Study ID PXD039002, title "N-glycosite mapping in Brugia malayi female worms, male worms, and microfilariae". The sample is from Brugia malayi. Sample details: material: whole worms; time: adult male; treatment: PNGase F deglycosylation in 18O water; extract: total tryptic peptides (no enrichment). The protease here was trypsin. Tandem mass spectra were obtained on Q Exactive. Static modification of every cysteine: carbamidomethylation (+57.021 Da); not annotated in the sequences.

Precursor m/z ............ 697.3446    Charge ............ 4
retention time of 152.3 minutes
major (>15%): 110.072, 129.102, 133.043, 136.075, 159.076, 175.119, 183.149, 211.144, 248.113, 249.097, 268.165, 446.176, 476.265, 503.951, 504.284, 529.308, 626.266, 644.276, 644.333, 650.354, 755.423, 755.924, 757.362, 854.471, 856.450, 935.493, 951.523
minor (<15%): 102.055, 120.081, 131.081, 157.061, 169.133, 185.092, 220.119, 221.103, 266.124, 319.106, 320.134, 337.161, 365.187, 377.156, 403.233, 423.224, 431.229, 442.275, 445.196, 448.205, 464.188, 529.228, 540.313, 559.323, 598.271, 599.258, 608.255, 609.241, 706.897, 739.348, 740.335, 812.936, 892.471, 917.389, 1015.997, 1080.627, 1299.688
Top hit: QHAGSYICSASDPIGYKPPIDSPVAR
Reliability: 99%
Formula: C122H188N34O39S
Theoretical neutral mass: 2785.3494 Da
Intensity explained: 79%
Bonds covered: 17 of 25
Observed mass: 2785.349 Da
Residues the ladder does not order: Q1-H2, G4-Y6, S9-A10, G15-Y16, P19-I20, P23-A25
Annotation: 175.119 -> y1 | 442.275 -> y4 | 529.308 -> y5 | 644.333 -> y6 | 854.471 -> y8 | 951.523 -> y9 | 476.265 -> y9 2+ | 540.313 -> y10 2+ | 650.354 -> y12 2+ | 706.897 -> y13 2+ | 755.423 -> y14 2+ | 503.951 -> y14 3+ | 812.936 -> y15 2+ | 856.450 -> y16 2+ | 935.493 -> y18 2+ | 266.124 -> b2 | 337.161 -> b3 | 644.276 -> b6 | 757.362 -> b7 | 917.389 -> b8 | 248.113 -> b2-H2O | 249.097 -> b2-NH3 | 320.134 -> b3-NH3 | 377.156 -> b4-NH3 | 464.188 -> b5-NH3 | 626.266 -> b6-H2O | 739.348 -> b7-H2O | 740.335 -> b7-NH3 | 529.228 -> b10-H2O 2+ | 131.081 -> int. SA-CO | 159.076 -> int. SA | 183.149 -> int. PI-CO | 185.092 -> int. SP | 211.144 -> int. PI | 268.165 -> int. PIG | 319.106 -> int. CSA | 423.224 -> int. PPID | 431.229 -> int. PIGY | 559.323 -> int. PIGYK | 110.072 -> imm(H) | 133.043 -> imm(C(cam)) | 136.075 -> imm(Y) | 504.284 -> y14 3+ 13C | 755.924 -> y14 2+ 13C